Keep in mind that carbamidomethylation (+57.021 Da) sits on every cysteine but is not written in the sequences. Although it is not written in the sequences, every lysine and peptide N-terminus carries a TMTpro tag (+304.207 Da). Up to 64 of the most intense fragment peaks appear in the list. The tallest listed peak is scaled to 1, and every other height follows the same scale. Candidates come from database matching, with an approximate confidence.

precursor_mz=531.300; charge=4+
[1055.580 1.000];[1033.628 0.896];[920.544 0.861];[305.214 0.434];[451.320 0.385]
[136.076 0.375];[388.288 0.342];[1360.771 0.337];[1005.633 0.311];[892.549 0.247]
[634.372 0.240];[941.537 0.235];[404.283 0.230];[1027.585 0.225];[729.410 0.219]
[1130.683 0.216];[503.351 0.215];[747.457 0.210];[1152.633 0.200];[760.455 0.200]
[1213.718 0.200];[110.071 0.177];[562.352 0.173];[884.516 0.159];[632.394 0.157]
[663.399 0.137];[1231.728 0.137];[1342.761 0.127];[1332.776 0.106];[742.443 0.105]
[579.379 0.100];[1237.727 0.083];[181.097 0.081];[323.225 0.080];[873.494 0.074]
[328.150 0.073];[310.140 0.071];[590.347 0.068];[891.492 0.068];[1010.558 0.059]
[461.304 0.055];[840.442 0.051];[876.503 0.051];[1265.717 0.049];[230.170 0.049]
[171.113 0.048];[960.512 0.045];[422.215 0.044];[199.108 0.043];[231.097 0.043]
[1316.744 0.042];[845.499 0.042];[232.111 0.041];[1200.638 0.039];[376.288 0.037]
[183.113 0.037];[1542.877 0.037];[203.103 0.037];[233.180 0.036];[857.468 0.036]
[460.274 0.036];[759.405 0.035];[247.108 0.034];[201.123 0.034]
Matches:
1) LTDIHGNPLQYDK 99%
Theoretical neutral mass: 2121.1715 Da | Bonds covered: 9 of 12 | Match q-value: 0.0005 | Protein: 3'(2'),5'-bisphosphate nucleotidase 1 (Bpnt1, Q9Z1N4) | Taxon: Rattus norvegicus | Precursor neutral mass: 2121.171 Da | Order not fixed by the main ion series: L1-D3, Y11-D12
Fragment matches: 451.320: y1, 729.410: y3, 857.468: y4, 634.372: b3, 747.457: b4, 884.516: b5, 941.537: b6, 1055.580: b7, 1152.633: b8, 1265.717: b9, 840.442: y4-NH3, 1027.585: a7, 1237.727: a9, 422.215: int. IHGN, 110.071: immonium H, 136.076: immonium Y, 305.214: tag ion

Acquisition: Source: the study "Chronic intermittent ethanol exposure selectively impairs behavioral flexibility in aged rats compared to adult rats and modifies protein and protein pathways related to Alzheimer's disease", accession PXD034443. In terms of species, the sample is from Rattus norvegicus. Experimental condition: material: hippocampus; time: aged (70 weeks old at start); tmt mix: ethanol gavage and water gavage rats; fraction: 6. Protease: trypsin. Mass spectrometer used: Q Exactive HF.